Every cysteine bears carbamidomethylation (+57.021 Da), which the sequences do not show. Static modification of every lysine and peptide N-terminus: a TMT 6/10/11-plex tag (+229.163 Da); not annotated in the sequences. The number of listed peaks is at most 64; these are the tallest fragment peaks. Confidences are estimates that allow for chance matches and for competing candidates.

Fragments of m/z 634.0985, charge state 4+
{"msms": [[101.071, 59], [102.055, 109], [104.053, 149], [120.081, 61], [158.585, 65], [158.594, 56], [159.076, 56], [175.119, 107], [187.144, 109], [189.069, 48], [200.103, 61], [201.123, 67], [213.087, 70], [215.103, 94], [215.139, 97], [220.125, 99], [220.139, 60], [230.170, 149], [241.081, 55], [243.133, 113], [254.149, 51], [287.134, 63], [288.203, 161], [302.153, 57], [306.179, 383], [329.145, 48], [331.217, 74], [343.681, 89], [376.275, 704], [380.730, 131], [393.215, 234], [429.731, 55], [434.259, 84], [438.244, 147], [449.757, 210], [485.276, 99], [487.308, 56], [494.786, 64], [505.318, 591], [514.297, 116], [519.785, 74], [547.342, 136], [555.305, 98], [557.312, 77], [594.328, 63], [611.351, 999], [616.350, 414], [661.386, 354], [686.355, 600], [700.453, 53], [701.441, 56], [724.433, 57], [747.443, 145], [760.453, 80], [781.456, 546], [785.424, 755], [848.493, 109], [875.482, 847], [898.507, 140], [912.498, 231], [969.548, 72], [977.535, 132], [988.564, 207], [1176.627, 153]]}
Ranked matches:
1. TPEEVIASAQSTIETLEEK 0.99
Modified residues: only the fixed ones
Elemental formula: C104[13C]8H187N23[15N]2O40
Mass error: +2.9 ppm
Share of listed intensity explained: 37%
Bonds covered: 11 of 18
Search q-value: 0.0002
Neutral mass: 2532.365 Da
Residues the ladder does not order: P2-E3, S8-I13, L16-E17
Peak assignments:
m/z 101.071: immonium Q
m/z 102.055: immonium E
m/z 230.170: cleaved tag
m/z 287.134: internal SAQ
m/z 331.217: b1
m/z 376.275: y1
m/z 487.308: y2-H2O
m/z 505.318: y2
m/z 557.312: b3
m/z 616.350: y3-H2O
m/z 686.355: b4
m/z 747.443: y4
m/z 785.424: b5
m/z 848.493: y5
m/z 898.507: b6
m/z 969.548: b7
m/z 977.535: y6

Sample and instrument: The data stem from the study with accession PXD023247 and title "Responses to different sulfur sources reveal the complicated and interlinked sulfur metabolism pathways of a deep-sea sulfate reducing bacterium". Sample species: Oceanidesulfovibrio marinus. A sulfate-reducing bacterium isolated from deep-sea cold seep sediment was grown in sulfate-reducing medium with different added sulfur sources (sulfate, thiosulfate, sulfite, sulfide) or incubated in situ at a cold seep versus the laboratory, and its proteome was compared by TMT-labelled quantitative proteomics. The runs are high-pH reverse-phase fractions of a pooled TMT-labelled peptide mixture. Conditions of this sample: run type: fraction series; strain: CS1; material: cells. Proteolysis was carried out with trypsin. Measured on Q Exactive Plus (HCD).